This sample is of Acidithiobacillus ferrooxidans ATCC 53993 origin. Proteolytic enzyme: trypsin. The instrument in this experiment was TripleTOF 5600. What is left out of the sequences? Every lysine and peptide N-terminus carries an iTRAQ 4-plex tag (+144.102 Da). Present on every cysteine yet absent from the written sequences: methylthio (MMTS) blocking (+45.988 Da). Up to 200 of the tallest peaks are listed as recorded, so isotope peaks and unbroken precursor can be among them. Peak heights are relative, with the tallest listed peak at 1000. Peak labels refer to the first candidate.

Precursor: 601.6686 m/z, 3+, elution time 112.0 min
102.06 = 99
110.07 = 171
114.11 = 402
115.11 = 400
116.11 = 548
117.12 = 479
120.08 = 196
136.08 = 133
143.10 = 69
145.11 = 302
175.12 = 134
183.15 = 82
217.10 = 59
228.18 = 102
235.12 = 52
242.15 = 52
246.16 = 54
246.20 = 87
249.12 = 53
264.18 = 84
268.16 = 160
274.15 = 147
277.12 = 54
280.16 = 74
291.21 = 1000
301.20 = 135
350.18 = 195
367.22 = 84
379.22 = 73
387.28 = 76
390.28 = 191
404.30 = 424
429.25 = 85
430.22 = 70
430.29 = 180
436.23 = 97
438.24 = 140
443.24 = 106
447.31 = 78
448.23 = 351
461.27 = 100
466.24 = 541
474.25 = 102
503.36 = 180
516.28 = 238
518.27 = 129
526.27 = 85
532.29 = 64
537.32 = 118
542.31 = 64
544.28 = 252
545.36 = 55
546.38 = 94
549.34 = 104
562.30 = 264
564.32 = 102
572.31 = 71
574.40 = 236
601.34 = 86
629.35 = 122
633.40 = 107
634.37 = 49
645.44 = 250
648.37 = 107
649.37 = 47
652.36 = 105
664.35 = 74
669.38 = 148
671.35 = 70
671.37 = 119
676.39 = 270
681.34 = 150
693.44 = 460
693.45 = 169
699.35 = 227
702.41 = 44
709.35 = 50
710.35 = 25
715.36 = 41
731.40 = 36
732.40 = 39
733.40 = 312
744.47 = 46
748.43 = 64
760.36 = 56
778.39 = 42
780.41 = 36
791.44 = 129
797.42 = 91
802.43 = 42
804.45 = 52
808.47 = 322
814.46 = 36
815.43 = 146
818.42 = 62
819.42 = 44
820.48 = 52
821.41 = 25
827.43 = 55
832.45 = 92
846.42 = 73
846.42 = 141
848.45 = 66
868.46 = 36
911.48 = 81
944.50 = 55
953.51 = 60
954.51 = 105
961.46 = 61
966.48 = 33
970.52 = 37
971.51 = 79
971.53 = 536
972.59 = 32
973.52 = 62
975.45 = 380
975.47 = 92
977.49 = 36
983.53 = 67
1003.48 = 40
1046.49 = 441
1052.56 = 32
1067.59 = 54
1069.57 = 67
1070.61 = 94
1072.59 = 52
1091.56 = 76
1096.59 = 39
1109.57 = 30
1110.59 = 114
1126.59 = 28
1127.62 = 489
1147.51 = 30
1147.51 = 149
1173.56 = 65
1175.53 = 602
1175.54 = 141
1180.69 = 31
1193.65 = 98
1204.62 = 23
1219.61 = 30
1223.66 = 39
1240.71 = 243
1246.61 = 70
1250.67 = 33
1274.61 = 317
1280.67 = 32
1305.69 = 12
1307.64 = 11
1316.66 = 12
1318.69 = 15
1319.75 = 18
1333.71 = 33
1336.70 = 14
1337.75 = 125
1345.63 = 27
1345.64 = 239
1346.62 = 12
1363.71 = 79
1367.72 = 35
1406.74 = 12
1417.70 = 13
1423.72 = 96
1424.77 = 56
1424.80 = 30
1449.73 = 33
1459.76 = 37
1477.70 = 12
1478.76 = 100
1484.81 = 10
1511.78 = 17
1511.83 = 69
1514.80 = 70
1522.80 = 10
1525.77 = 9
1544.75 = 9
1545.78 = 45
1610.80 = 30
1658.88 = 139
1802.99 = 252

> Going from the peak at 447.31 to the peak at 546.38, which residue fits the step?
The peaks are 99.07 apart, matching valine (V) with residue mass 99.07.

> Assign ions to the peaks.
* 175.12 = y1 +R
* 447.31 = y2 +K
* 546.38 = y3 +V
* 693.45 = y4 +F
* 808.47 = y5 +D
* 971.53 = y6 +Y
* 1070.61 = y7 +V
* 1127.62 = y8 +G
* 564.32 = y8++
* 1240.71 = y9 +L
* 1337.75 = y10 +P
* 669.38 = y10++
* 1424.80 = y11 +S
* 1511.83 = y12 +S
* 466.24 = b3 +FSS
* 733.40 = b6 +PLG
* 832.45 = b7 +V
* 430.29 = y2-NH3
* 791.44 = y5-NH3
* 953.51 = y6-H2O
* 954.51 = y6-NH3
* 1110.59 = y8-NH3
* 1223.66 = y9-NH3
* 1319.75 = y10-H2O
* 448.23 = b3-H2O
* 814.46 = b7-H2O
* 264.18 = a1
* 438.24 = a3
* 1802.99 = precursor
* 268.16 = internal-PLG
* 120.08 = F immonium
* 136.08 = Y immonium
* 114.11 = reporter ion
* 115.11 = reporter ion
* 116.11 = reporter ion
* 117.12 = reporter ion

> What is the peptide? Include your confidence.
FSSPLGVYDFVKR [confident, 99%]